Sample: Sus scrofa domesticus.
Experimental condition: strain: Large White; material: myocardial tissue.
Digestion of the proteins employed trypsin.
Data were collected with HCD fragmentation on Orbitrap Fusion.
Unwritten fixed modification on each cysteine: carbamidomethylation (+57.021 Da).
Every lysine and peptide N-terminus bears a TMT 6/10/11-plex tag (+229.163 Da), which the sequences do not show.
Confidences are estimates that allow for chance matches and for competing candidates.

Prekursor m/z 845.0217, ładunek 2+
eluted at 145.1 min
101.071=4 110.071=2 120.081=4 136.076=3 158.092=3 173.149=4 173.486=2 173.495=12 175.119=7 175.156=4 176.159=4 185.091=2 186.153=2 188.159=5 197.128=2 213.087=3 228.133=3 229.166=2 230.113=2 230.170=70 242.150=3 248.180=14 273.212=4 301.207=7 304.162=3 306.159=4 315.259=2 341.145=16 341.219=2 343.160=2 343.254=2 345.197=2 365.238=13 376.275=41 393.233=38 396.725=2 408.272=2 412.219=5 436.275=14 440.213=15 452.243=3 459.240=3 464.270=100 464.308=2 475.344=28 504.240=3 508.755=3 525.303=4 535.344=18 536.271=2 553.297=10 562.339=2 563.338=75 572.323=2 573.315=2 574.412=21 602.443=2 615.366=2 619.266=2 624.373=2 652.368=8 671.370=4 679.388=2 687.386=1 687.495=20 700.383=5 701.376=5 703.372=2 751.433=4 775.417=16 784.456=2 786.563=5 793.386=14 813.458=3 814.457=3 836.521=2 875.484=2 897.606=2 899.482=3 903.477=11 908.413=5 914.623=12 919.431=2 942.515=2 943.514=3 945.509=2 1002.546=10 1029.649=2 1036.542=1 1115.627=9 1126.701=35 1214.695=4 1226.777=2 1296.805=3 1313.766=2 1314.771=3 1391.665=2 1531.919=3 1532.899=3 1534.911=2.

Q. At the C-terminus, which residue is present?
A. It is lysine (K).

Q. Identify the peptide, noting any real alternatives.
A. YAVPDQVLVVK (confidence 99%)

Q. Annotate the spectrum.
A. b2 at 464.270, b3 at 563.338, cleaved tag at 230.170, y1 at 376.275, b1 at 393.233, y8 at 1126.701, y2 at 475.344, y3 at 574.412, y4 at 687.495, a3 at 535.344, b5 at 775.417, int(PDQ) at 341.145, int(VPDQ) at 440.213, a2 at 436.275, a1 at 365.238, y6 at 914.623, b6 at 903.477, b7 at 1002.546, int(PDQVL) at 553.297, b8 at 1115.627, int(PDQVLV) at 652.368, y5 at 786.563, b9 at 1214.695, immonium Q at 101.071, int(PD) at 213.087, immonium Y at 136.076, y10 at 1296.805, b10 isotope at 1314.771, int(QV) at 228.133, int(QVL) at 341.219, b10 at 1313.766, y7 at 1029.649, int(DQV) at 343.160, int(PD-CO) at 185.091, int(VP) at 197.128, a6 at 875.484

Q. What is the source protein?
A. Acetyl-coenzyme A synthetase (A0A480WRN0), residues 607 to 617; it is shared, with other genes numbering 7.

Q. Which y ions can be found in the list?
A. y1, y2, y3, y4, y5, y6, y7, y8 and y10.

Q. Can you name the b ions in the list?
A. b1, b2, b3, b5, b6, b7, b8, b9 and b10.

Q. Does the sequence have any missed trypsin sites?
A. No, none.